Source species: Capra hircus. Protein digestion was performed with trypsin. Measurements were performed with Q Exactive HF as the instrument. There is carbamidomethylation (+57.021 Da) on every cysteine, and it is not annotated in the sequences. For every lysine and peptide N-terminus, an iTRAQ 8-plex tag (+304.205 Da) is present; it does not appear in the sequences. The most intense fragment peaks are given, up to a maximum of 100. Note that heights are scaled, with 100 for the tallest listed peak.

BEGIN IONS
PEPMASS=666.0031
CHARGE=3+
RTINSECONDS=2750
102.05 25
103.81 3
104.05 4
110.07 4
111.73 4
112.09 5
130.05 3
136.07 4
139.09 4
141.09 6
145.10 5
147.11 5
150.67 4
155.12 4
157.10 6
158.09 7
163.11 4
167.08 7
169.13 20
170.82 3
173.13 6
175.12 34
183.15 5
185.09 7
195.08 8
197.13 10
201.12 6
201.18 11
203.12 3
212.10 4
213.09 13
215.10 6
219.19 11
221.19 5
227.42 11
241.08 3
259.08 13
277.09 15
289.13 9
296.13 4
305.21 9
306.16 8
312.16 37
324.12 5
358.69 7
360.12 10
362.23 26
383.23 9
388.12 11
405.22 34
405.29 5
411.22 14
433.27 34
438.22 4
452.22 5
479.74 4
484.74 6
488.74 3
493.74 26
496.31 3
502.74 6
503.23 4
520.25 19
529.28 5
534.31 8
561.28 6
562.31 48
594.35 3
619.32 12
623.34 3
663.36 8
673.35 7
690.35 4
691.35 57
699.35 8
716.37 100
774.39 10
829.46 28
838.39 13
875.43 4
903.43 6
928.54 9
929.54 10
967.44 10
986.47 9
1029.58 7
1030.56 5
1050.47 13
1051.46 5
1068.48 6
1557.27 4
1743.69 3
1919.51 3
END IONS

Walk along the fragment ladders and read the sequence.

The neutral mass of the precursor (m/z 666.0031, 3+) is 1994.987 Da.

For the y series, read from the C-terminus and start from water plus a proton (19.018):
y1 175.12: +156.10 = R
y2 306.16: +131.04 = M
y3 405.22: +99.06 = V
y4 520.25: +115.03 = D
y5 619.32: +99.07 = V
y6 716.37: +97.05 = P
y7 829.46: +113.09 = L/I
y8 928.54: +99.08 = V
y9 1029.58: +101.04 = T
End of the y ladder to MH+: 966.41 = an open gap

b-ion ladder, read starting at the N-terminus, from a single proton (1.007):
b1 362.23: +361.22 = G with the terminal +304.21
b2 433.27: +71.04 = A
b3 562.31: +129.04 = E
b4 691.35: +129.04 = E
b5 838.39: +147.04 = M(+15.99)
b6 967.44: +129.05 = E
b7 1068.48: +101.04 = T

The matched sequence, GAEEM(+15.99)ETVIPVDVMR, has a theoretical mass of 1994.996 Da. The mass differences alone cannot distinguish L from I.

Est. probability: 99%
Peaks accounted for: Imm-E (102.05); Imm-M (104.05); Imm-R-NH3 (112.09); y1-NH3 (158.09); internal PV-CO (169.13); internal TV-CO (173.13); y1 (175.12); internal PV (197.13); internal TV (201.12); y3 2+ (203.12); internal VD (215.10); internal EM(+15.99)-H2O (259.08); internal EM(+15.99) (277.09); y2-NH3 (289.13); y2 (306.16); internal PVD (312.16); y6 2+ (358.69); b1 (362.23); y3 (405.22); internal PVDV (411.22); b2 (433.27); y4-NH3 (503.23); y4 (520.25); a3 (534.31); b3 (562.31); y5 (619.32); a4 (663.36); b4-H2O (673.35); b4 (691.35); y6-NH3 (699.35); y6 (716.37); b5-CH4SO (774.39); y7 (829.46); b5 (838.39); b6-CH4SO (903.43); y8 (928.54); y8 isotope (929.54); b6 (967.44); y9 (1029.58); b7-H2O (1050.47); b7 (1068.48)